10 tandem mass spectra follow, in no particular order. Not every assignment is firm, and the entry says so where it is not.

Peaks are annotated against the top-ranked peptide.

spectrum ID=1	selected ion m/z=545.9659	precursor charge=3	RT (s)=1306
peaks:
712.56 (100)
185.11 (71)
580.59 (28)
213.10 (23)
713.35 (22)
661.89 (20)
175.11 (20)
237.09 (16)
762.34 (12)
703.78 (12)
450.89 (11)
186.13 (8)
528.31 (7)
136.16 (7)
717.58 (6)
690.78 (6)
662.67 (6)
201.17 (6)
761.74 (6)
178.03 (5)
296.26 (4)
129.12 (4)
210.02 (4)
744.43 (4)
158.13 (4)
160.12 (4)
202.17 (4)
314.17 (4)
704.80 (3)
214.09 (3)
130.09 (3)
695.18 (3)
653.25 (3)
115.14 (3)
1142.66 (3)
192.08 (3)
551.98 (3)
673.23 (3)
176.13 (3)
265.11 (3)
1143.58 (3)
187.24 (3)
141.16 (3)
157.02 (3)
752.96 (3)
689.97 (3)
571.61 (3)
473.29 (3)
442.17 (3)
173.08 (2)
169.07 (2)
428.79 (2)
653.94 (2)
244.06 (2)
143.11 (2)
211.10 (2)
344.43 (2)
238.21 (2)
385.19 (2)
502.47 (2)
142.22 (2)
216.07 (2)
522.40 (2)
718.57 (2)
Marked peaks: 175.11 [y1], 473.29 [y3], 237.09 [y3++], 744.43 [y6], 450.89 [y7++], 551.98 [y9++], 580.59 [y10++], 661.89 [y11++], 712.56 [y12++], 762.34 [y13++], 213.10 [b2], 314.17 [b3], 296.26 [b3-H2O], 185.11 [a2], 703.78 [y12-H2O++ or y12-NH3++], 136.16 [imm(Y)]
Likeliest peptide: LVTYGSDRAEALK[Carbamidomethyl]R
Conf.: tentative, 60%
Alternative assignments: LVTYGSDRAE[Carbamidomethyl]ALKR, doubtful, 10%

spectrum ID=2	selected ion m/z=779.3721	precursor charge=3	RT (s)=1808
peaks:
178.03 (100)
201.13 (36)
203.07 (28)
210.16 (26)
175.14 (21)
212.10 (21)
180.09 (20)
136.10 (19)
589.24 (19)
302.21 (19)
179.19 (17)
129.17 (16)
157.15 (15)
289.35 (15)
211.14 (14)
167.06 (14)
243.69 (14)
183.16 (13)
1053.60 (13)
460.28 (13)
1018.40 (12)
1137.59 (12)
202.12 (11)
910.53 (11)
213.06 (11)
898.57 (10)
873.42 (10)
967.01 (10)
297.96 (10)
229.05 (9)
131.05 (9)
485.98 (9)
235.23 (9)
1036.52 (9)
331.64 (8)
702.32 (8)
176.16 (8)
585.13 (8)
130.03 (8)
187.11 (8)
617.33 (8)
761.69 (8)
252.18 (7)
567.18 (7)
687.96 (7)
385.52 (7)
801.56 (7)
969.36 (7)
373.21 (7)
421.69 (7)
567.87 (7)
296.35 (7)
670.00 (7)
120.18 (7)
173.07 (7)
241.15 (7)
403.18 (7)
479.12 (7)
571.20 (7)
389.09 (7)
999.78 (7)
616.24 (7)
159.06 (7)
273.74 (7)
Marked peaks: 289.35 [y3], 403.18 [y4], 460.28 [y5], 589.24 [y6], 702.32 [y7], 873.42 [y9], 1036.52 [y10], 1137.59 [y11], 203.07 [b2], 302.21 [b3], 389.09 [b4], 617.33 [b6], 129.17 [y1-H2O], 201.13 [y2-NH3], 175.14 [a2], 1018.40 [y19++ or y10-H2O], 136.10 [imm(Y)]
Likeliest peptide: SDVSDISTH[Carbamidomethyl]TVTYGNIEGNAAK
Conf.: leaning, 70%

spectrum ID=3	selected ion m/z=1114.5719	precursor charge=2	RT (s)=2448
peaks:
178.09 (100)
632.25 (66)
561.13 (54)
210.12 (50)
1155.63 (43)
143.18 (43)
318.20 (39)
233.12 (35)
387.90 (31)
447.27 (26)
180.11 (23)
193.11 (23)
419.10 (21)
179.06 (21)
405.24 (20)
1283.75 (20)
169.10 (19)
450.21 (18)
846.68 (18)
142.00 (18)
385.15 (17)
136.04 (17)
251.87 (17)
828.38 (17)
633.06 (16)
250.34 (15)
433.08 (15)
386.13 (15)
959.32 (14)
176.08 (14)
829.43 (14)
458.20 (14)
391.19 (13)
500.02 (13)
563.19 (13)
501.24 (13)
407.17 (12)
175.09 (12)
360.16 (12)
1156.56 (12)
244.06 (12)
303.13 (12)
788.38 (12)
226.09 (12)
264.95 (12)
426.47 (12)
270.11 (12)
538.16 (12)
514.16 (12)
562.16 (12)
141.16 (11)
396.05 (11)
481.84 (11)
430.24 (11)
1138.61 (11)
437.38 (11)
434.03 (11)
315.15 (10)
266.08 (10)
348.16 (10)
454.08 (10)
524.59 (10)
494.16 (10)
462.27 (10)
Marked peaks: 175.09 [y1], 303.13 [y3], 360.16 [y4], 447.27 [y5], 959.32 [y10], 1155.63 [y12], 1283.75 [y14], 318.20 [b2], 433.08 [b3], 561.13 [b4], 632.25 [b5], 430.24 [y5-NH3], 1138.61 [y12-NH3], 143.18 [a1], 405.24 [a3], 828.38 [b7-H2O or y9-H2O], 846.68 [y9 or b7], 633.06 [b5 M+1], 1156.56 [y12 M+1]
Likeliest peptide: [Carbamidomethyl]-IM[Oxidation]DQAITVGAPVIGLNDSGGAR
Conf.: fairly confident, 90%
Precursor mass error: +1.2 ppm

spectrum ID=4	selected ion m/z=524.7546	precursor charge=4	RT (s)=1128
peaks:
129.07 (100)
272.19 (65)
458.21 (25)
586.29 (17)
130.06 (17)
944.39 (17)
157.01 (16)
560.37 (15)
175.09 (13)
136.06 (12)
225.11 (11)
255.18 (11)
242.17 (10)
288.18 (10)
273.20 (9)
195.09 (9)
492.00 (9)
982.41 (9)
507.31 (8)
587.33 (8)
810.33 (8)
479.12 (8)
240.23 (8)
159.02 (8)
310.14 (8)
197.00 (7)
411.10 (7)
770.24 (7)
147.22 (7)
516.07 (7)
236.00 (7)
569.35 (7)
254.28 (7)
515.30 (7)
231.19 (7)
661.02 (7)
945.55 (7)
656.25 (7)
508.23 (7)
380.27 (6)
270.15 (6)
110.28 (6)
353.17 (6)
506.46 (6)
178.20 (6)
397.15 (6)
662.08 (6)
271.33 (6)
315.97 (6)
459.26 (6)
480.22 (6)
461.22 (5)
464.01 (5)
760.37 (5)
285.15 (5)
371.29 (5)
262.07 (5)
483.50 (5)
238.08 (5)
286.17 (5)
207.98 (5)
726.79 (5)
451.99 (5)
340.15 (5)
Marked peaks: 175.09 [y1], 272.19 [y2], 458.21 [y4], 586.29 [y5], 810.33 [y7], 982.41 [y9], 492.00 [y9++], 560.37 [y10++], 770.24 [y13++], 242.17 [b2], 371.29 [b3], 157.01 [y1-H2O], 255.18 [y2-NH3], 225.11 [b2-NH3], 353.17 [b3-H2O], 136.06 [imm(Y)], 159.02 [imm(W)], 459.26 [y4 M+1], 587.33 [y5 M+1]
Likeliest peptide: IKEWYEKHGN[Deamidated]SHQGEPR
Conf.: leaning, 80%
Alternative assignments: IKEWYEKHGNSHQ[Deamidated]GEPR, doubtful, 15%

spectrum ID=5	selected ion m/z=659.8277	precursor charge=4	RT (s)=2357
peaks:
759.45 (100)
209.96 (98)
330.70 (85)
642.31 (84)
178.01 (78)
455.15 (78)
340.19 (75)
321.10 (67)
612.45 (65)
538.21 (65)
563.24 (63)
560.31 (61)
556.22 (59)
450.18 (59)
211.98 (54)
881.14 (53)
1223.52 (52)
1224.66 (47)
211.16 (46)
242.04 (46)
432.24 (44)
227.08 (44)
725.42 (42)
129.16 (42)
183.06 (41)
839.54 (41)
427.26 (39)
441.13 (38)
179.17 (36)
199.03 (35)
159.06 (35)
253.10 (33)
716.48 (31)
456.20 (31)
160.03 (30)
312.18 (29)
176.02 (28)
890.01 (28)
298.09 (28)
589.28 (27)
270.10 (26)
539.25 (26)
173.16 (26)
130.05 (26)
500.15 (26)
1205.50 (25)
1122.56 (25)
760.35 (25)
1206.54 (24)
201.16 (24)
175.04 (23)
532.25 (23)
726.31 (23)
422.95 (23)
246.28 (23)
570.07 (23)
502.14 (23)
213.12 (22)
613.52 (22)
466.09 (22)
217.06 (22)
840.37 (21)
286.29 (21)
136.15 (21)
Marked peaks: 321.10 [y3], 450.18 [y4], 563.24 [y5], 330.70 [y6++], 759.45 [y7], 441.13 [b3], 556.22 [b4], 1223.52 [b10], 612.45 [b10++], 725.42 [b12++], 839.54 [b14++], 890.01 [b15++], 129.16 [y1-H2O], 217.06 [y2-NH3], 1205.50 [b10-H2O], 760.35 [y7 M+1], 1224.66 [b10 M+1]
Likeliest peptide: EC[Propionamide]HDPSDRLVPELDTVVPLESSK
Conf.: tentative, 55%

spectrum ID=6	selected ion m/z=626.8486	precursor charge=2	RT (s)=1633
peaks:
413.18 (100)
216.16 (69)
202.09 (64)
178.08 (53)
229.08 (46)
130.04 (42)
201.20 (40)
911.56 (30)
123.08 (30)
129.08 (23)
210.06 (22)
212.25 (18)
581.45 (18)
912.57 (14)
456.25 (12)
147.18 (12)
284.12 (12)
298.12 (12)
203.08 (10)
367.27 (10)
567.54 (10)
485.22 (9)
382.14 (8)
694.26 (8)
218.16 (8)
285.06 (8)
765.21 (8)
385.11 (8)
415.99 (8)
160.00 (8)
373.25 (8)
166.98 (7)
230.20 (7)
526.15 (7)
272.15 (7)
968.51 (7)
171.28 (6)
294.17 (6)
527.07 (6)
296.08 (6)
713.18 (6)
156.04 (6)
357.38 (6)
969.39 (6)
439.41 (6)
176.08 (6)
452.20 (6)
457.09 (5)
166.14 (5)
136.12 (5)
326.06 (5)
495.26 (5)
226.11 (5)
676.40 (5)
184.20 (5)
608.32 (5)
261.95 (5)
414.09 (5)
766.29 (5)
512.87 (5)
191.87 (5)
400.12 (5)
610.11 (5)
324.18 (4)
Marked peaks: 147.18 [y1], 218.16 [y2], 357.38 [y6++], 911.56 [y8], 456.25 [y8++], 512.87 [y9++], 229.08 [b2], 439.41 [b4], 129.08 [y1-H2O], 130.04 [y1-NH3], 324.18 [b3-H2O], 201.20 [a2], 912.57 [y8 M+1]
Likeliest peptide: DLLPTH[Carbamidomethyl]STIAK
Conf.: fairly confident, 85%
Precursor mass error: +0.3 ppm

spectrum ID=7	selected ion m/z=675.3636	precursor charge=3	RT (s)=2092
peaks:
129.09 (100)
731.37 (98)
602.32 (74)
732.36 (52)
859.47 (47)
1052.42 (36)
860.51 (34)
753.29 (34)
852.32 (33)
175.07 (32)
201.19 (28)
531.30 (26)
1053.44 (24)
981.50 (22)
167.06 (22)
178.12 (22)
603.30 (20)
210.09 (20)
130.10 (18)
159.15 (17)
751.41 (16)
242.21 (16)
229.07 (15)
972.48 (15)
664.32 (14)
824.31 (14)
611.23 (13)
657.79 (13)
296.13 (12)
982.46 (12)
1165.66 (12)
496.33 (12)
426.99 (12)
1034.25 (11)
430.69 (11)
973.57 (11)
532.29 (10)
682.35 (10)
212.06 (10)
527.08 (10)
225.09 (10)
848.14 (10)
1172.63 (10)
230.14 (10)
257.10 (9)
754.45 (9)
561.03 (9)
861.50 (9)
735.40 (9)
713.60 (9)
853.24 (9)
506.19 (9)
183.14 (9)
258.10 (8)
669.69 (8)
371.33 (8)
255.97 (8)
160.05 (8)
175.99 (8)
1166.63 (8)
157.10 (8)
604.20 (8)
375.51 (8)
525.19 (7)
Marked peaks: 175.07 [y1], 531.30 [y5], 602.32 [y6], 731.37 [y7], 859.47 [y8], 972.48 [y9], 1172.63 [y11], 751.41 [y15++], 848.14 [y16++], 229.07 [b2], 611.23 [b5], 682.35 [b6], 753.29 [b7], 852.32 [b8], 981.50 [b9], 1052.42 [b10], 527.08 [b10++], 1165.66 [b11], 157.10 [y1-H2O], 257.10 [y2-NH3], 506.19 [b4-H2O], 664.32 [b6-H2O], 735.40 [b7-H2O], 669.69 [p-H2O+++], 532.29 [y5 M+1], 603.30 [y6 M+1], 732.36 [y7 M+1], 754.45 [b7 M+1], 853.24 [b8 M+1], 973.57 [y9 M+1], 982.46 [b9 M+1], 1053.44 [b10 M+1], 1166.63 [b11 M+1]
Likeliest peptide: EVTH[Carbamidomethyl]SAAVEALKEAGSIVR
Conf.: fairly confident, 90%
Precursor mass error: -0.4 ppm

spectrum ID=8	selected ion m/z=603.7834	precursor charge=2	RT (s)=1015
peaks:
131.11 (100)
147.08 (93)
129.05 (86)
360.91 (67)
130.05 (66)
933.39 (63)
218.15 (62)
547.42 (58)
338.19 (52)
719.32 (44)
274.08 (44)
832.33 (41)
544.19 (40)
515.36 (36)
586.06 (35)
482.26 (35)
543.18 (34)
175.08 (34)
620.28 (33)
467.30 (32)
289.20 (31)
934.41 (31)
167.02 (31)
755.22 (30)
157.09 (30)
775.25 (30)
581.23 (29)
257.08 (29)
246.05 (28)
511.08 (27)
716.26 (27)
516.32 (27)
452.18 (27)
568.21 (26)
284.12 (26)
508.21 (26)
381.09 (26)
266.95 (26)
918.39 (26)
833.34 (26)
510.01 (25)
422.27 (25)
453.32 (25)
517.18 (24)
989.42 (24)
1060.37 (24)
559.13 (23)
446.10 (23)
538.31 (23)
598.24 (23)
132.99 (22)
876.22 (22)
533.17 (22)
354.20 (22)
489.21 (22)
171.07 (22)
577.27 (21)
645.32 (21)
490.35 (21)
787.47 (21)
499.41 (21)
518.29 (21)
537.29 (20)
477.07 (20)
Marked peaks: 147.08 [y1], 218.15 [y2], 289.20 [y3], 452.18 [y4], 581.23 [y5], 775.25 [y6], 832.33 [y7], 933.39 [y8], 467.30 [y8++], 547.42 [y9++], 274.08 [b2], 755.22 [b6], 918.39 [b7], 989.42 [b8], 1060.37 [b9], 129.05 [y1-H2O], 246.05 [a2], 598.24 [a5], 833.34 [y7 M+1], 934.41 [y8 M+1]
Likeliest peptide: LC[Carbamidomethyl]TGH[Carbamidomethyl]EYAAK
Conf.: leaning, 70%

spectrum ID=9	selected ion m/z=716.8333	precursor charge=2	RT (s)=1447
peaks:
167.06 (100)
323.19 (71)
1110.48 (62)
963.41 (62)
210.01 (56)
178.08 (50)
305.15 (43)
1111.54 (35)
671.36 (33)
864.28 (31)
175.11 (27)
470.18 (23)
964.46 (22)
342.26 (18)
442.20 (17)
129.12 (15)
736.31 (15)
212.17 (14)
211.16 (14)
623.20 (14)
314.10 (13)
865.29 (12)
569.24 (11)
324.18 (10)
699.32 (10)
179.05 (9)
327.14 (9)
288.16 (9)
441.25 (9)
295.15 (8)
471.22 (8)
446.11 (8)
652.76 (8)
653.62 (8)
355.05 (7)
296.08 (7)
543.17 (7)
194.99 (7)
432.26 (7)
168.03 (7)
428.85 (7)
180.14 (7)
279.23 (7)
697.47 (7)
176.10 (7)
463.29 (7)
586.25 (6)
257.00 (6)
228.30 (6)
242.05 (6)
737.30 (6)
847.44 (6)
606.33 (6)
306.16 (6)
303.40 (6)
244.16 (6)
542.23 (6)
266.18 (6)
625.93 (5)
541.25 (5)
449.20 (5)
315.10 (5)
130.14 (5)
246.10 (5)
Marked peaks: 175.11 [y1], 463.29 [y3], 623.20 [y4], 736.31 [y5], 864.28 [y6], 963.41 [y7], 1110.48 [y8], 652.76 [y9++], 129.12 [b2], 323.19 [b3], 470.18 [b4], 569.24 [b5], 446.11 [y3-NH3], 305.15 [b3-H2O], 295.15 [a3], 442.20 [a4], 541.25 [a5], 471.22 [b4 M+1], 737.30 [y5 M+1], 865.29 [y6 M+1], 964.46 [y7 M+1], 1111.54 [y8 M+1]
Likeliest peptide: GAH[Carbamidomethyl]FVQLC[Carbamidomethyl]C[Carbamidomethyl]QR
Conf.: fairly confident, 90%
Precursor mass error: +1.4 ppm

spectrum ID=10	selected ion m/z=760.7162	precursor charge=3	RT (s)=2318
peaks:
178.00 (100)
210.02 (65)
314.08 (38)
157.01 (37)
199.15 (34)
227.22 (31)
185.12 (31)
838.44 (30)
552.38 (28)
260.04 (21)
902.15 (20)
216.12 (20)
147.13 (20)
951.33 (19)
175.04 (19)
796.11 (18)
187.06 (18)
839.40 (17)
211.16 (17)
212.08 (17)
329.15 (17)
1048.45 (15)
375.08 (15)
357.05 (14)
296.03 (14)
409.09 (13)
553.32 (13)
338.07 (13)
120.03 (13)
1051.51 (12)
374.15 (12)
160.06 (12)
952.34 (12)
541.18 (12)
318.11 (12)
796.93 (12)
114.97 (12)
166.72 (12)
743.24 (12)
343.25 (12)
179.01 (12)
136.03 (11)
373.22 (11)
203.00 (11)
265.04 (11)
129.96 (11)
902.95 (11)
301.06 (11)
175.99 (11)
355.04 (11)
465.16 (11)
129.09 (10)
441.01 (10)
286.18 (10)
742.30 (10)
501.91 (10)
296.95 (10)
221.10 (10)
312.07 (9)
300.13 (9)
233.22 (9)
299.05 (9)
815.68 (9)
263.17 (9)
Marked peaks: 175.04 [y1], 338.07 [y2], 552.38 [y4], 838.44 [y7], 951.33 [y8], 796.11 [y14++], 902.15 [y16++], 1048.45 [y18++], 185.12 [b2], 314.08 [b3], 296.03 [b3-H2O], 286.18 [a3], 157.01 [a2 or y1-H2O], 136.03 [imm(Y)], 553.32 [y4 M+1], 839.40 [y7 M+1], 952.34 [y8 M+1]
Likeliest peptide: SPEYPDGRDVIVIGNDITYR at M+1
Conf.: leaning, 80%
Alternative assignments: SPEYPDGRDVIVIGN[Deamidated]DITYR, doubtful, 5%

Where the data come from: Sampled organism(s): Rattus norvegicus. Experimental condition: strain: Sprague-Dawley; material: brain lysate pull-down; extract: streptavidin pull-down, in-gel tryptic digest. Digest: trypsin. MS2 spectra: HCD, acquired on Orbitrap Fusion Lumos. Fragment m/z values are accurate only to about 0.5.